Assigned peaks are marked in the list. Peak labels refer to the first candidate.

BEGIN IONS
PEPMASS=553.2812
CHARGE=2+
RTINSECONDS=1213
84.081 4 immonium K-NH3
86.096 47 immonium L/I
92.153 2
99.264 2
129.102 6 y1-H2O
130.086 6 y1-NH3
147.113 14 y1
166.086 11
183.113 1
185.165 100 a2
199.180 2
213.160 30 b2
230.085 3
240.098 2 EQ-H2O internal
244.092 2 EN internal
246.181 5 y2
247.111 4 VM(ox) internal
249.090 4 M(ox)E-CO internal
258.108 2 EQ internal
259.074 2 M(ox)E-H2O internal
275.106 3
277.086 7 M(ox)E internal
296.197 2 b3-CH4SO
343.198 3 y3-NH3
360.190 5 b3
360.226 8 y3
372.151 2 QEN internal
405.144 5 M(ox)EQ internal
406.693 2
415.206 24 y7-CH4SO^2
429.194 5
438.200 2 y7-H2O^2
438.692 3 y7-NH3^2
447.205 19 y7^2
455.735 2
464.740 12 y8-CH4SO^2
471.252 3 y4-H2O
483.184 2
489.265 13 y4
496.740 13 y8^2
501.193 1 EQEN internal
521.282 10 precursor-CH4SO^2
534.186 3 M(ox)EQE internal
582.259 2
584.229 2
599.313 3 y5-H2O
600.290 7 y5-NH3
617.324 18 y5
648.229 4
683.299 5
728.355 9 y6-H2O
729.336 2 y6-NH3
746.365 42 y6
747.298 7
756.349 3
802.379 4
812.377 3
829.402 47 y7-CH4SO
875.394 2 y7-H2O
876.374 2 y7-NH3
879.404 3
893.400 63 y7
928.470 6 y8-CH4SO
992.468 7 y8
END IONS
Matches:
1) LVM(ox)EQENVK, almost certain
Modified residues: oxidation on M3 | Formula: C46H80N12O17S | Calculated monoisotopic mass: 1104.5485 Da | Precursor mass error: -0.6 ppm | Bonds covered: 8 of 8 | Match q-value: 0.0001 | Residues the ladder does not order: none

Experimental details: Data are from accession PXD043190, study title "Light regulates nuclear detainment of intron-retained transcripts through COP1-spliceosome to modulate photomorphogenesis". Sample: Arabidopsis thaliana. Proteolysis: trypsin. How were the spectra acquired? On Orbitrap Fusion, using HCD.